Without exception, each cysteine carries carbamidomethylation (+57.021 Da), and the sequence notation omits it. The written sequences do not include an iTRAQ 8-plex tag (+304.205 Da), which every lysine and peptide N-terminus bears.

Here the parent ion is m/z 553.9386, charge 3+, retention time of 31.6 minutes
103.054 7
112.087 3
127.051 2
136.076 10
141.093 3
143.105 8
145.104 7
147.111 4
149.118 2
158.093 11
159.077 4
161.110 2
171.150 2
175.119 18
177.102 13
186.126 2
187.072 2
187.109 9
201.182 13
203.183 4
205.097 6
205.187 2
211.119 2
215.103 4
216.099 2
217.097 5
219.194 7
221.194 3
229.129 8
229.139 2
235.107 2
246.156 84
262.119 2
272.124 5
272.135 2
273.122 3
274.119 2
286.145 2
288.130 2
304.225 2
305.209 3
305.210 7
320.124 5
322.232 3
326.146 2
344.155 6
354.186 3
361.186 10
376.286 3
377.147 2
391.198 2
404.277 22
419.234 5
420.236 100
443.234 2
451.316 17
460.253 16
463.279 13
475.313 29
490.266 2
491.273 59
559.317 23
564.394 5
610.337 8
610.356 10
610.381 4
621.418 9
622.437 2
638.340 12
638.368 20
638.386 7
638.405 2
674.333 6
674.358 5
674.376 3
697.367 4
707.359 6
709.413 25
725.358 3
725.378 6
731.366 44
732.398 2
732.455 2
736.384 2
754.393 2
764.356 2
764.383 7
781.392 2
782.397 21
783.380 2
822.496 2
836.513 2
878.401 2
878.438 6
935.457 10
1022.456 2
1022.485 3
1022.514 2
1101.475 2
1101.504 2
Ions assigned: y(1) 175.119, y(2) 246.156, y(3) 361.186, y(4) 460.253, y(5) 559.317, y(6) 674.358, y(7) 731.366, y(8) 878.438, y(9) 935.457, y(10) 1022.485, b(1) 420.236, b(2) 491.273, b(3) 638.340, b(4) 725.378, b(5) 782.397, b(8) 1101.504, y(1)-NH3 158.093, y(2)-NH3 229.129, y(3)-NH3 344.155, y(4)-NH3 443.234, b(4)-H2O 707.359, b(5)-H2O 764.383, a(2) 463.279, a(3) 610.356, a(5) 754.393, int. DA-CO 159.077, int. GF-CO 177.102, int. DA 187.072, int. DV-CO 187.109, int. GF 205.097, int. DV 215.103, int. FS-H2O 217.097, int. FS 235.107, int. GFG 262.119, int. GDV 272.124, int. FGD 320.124, int. GFGD 377.147, imm R-NH3 112.087, tag ion 305.210
Match: DAFSGFGDVVDAR - 99%
Chemical formula: C66[13C]7H110N19[15N]O24; Theoretical neutral mass: 1658.8207 Da; Explained intensity: 64%; Residues the ladder does not order: none
Probably co-isolated: VAYALSQGLK (3+), giving y(1) 451.316, b(2) 475.313, y(2) 564.394, y(3) 621.418, b(3) 638.386, b(4) 709.413, b(5) 822.496, y(5) 836.513

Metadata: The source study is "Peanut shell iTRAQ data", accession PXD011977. Taxonomy: Arachis hypogaea. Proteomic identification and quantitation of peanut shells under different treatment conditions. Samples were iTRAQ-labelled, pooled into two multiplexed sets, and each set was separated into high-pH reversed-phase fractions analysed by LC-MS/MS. The sample: run type: fraction series; material: shell; extract: high-pH reversed-phase peptide fraction; itraq channels: mixed treatment conditions. Enzymatic digestion was performed using trypsin. Instrument for these spectra: TripleTOF 5600.